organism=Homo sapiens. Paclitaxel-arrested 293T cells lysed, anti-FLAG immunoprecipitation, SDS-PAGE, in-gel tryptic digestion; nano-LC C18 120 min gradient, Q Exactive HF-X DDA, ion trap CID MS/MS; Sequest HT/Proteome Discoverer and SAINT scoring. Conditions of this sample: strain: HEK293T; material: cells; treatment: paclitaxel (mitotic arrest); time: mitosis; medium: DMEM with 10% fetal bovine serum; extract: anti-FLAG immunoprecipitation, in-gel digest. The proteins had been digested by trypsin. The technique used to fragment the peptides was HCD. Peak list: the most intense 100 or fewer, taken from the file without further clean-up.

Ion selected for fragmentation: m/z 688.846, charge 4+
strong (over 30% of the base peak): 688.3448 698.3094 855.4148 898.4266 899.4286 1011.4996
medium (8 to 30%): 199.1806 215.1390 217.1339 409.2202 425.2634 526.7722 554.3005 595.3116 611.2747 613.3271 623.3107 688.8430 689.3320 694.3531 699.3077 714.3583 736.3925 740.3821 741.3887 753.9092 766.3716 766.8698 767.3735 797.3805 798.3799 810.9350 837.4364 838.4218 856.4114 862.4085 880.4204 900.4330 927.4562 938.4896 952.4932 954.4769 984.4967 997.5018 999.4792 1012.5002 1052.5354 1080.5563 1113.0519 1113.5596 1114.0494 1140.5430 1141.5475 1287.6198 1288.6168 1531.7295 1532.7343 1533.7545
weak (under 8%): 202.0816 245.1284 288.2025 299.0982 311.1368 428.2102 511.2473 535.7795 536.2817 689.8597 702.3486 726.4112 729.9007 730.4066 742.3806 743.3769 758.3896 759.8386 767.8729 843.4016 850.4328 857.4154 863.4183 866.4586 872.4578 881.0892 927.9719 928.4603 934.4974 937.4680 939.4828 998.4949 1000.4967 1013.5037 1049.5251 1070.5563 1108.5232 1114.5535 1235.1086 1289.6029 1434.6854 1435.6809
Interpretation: IGNSGVEEIKGHPFFEGVDWEHIR
How sure: 99%
Other possibilities: none in contention
Formula: C125H182N34O37; Theoretical neutral mass: 2751.3405 Da; Explained intensity: 38%; Bonds covered: 15 of 23; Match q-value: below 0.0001; Source protein: Serine/threonine-protein kinase 38-like (STK38L, Q9Y2H1); Residues: 369-392; Species: Homo sapiens; Order not fixed by the main ion series: G2-V6, E7-I9, K10-H12
Annotation:
  288.2025 y2
  425.2634 y3
  554.3005 y4
  740.3821 y5
  855.4148 y6
  428.2102 y6²⁺
  954.4769 y7
  1011.4996 y8
  1140.5430 y9
  1287.6198 y10
  1434.6854 y11
  1531.7295 y12
  766.3716 y12²⁺
  511.2473 y12³⁺
  927.4562 y15²⁺
  1113.0519 y18²⁺
  880.4204 y23³⁺
  1289.6029 b23²⁺
  937.4680 y7-NH3
  688.8430 p⁴⁺
  741.3887 y5 13C
  766.8698 y12²⁺ 13C
  767.3735 y12²⁺ 13C2
  767.8729 y12²⁺ 13C3
  856.4114 y6 13C
  857.4154 y6 13C2
  1012.5002 y8 13C
  1013.5037 y8 13C2
  1113.5596 y18²⁺ 13C
  1141.5475 y9 13C
  1288.6168 y10 13C
  1435.6809 y11 13C
  1532.7343 y12 13C